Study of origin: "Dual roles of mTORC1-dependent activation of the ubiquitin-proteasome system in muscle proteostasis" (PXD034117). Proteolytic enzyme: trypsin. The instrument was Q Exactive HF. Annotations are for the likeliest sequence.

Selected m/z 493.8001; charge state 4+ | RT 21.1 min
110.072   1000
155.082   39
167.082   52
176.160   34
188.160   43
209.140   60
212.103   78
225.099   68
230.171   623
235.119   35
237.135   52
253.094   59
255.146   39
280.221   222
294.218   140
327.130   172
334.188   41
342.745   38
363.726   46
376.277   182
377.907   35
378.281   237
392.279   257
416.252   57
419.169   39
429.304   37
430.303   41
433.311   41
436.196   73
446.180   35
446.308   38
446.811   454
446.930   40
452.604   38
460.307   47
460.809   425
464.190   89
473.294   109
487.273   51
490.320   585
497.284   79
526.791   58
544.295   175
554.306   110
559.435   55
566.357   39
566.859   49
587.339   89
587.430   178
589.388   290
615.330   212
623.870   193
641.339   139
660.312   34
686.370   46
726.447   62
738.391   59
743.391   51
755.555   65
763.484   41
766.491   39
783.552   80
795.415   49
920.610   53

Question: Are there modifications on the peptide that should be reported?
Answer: Yes. Modification list: a TMT 6/10/11-plex tag on the N-terminus, a TMT 6/10/11-plex tag on K1 and a TMT 6/10/11-plex tag on K11.

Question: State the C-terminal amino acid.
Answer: K (lysine).

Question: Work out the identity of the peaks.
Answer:
376.277 y1 +K(+229.16)
490.320 y2 +N
589.388 y3 +V
726.447 y4 +H
363.726 y4^2+
526.791 y7^2+ +PND
587.430 b1 +(+229.16)-K(+229.16)
294.218 b1^2+
342.745 b2^2+ +P
783.552 b3 +V
392.279 b3^2+
920.610 b4 +H
460.809 b4^2+
566.357 b6^2+ +PN
377.907 b6^3+
623.870 b7^2+ +D
416.252 b7^3+
473.294 y2-NH3
559.435 a1
755.555 a3
209.140 VH-CO internal
212.103 PN internal
225.099 DH-CO internal
235.119 HP internal
237.135 VH internal
253.094 DH internal
327.130 PND internal
334.188 PVH internal
464.190 HPND internal
660.312 PVHPND internal
110.072 imm(H)
230.171 intact tag
566.859 b6^2+ isotope

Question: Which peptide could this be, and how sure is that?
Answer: (+229.16)-K(+229.16)PVHPNDHVNK(+229.16)
Probability: 99%
Another precursor seems to contribute: (+229.16)-GEAGAAGPSGPAGPR [z=3] - b3 487.273, y5 497.284, b4 544.295, y6 554.306, b5 615.330, y7 641.339, b6 686.370, y8 738.391, b7 743.391, y9 795.415